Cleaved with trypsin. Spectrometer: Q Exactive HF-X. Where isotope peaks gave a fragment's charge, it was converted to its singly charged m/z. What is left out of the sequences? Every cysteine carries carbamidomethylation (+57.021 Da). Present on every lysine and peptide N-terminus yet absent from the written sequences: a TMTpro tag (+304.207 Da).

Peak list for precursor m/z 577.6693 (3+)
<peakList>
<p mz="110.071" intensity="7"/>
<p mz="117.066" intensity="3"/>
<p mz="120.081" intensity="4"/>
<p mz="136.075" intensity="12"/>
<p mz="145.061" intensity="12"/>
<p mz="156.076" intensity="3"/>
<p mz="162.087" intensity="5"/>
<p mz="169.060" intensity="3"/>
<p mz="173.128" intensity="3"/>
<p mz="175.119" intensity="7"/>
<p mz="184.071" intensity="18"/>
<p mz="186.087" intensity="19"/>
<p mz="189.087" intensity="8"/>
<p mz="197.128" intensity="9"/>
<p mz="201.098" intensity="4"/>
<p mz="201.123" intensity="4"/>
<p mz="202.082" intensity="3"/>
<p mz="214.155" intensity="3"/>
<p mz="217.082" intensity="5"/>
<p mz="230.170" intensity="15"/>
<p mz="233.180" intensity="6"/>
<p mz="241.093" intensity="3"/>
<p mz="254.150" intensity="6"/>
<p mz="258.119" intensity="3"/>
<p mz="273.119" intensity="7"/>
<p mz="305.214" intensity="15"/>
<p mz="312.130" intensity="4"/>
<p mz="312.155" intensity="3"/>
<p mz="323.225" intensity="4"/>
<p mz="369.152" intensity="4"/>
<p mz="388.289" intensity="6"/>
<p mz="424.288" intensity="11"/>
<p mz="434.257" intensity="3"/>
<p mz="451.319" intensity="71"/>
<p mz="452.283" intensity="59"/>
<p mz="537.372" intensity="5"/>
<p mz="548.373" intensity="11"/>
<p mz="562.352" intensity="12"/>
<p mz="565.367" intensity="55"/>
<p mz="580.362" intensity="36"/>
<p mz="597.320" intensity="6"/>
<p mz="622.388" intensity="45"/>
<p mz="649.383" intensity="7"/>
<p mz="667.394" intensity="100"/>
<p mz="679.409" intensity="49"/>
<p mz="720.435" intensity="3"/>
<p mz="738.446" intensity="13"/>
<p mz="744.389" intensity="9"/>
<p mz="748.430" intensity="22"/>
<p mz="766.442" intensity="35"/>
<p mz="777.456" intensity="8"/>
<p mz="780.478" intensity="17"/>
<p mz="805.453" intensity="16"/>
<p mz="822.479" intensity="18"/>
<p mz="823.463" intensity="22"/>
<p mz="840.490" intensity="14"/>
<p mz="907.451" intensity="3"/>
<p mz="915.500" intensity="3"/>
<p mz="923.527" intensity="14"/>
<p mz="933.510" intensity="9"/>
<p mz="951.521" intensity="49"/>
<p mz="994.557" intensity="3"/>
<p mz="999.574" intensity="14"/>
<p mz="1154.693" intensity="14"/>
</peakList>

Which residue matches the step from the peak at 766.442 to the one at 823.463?
The separation is 57.021, consistent with glycine (G) at residue mass 57.021.

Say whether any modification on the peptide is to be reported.
Nope.

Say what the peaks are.
451.319	y1
580.362	y2
667.394	y3
780.478	y4
452.283	b1
565.367	b2
622.388	b3
679.409	b4
766.442	b5
823.463	b6
951.521	b7
562.352	y2-H2O
649.383	y3-H2O
748.430	b5-H2O
805.453	b6-H2O
933.510	b7-H2O
424.288	a1
537.372	a2
738.446	a5
923.527	a7
117.066	int. GS-CO
145.061	int. GS
173.128	int. IS-CO
184.071	int. GGS-H2O
186.087	int. GQ
189.087	int. SE-CO
201.123	int. IS
202.082	int. GGS
217.082	int. SE
273.119	int. SGQ
120.081	imm. F
305.214	intact tag

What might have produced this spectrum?
1. FIGGSGQISEK 0.99

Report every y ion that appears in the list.
y1, y2, y3 and y4.

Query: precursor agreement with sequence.
Theory gives m/z 577.6693; the error is then +0.1 ppm.

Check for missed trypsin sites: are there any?
No, none.

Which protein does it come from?
Amine oxidase (LOC103061946, A0A9F2WLM8), residues 105 to 115.